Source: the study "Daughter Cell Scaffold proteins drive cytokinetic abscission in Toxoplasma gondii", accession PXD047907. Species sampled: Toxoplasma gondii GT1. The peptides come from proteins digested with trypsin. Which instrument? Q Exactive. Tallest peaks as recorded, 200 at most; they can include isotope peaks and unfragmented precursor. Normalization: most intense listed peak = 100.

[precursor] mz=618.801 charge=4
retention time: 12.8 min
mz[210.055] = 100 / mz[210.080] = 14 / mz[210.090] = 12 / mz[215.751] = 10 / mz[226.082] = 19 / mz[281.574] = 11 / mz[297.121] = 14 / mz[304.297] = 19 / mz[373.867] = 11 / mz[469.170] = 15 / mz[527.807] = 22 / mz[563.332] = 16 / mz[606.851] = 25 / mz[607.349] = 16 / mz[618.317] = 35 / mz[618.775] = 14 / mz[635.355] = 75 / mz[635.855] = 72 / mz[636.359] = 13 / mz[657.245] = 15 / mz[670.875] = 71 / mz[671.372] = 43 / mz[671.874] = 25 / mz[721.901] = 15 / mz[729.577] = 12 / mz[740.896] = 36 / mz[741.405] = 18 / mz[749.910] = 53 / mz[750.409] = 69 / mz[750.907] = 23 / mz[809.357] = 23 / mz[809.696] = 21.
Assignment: ENADGASGSGQGTAGSAGASSRPVKPR
How sure: 60%
Runners-up: other [40%]
Neutral mass: 2471.175 Da
Peaks accounted for:
635.355: y13++
635.855: y13++ 13C
670.875: y14++
750.409: y16++ 13C
749.910: y16++
671.372: y14++ 13C
740.896: y16-H2O++
606.851: y12++
671.874: y14++ 13C2
750.907: y16++ 13C2
527.807: y10++
226.082: b2-H2O
563.332: y11++
607.349: y12++ 13C
469.170: b5-H2O
297.121: b3-H2O
636.359: y13++ 13C2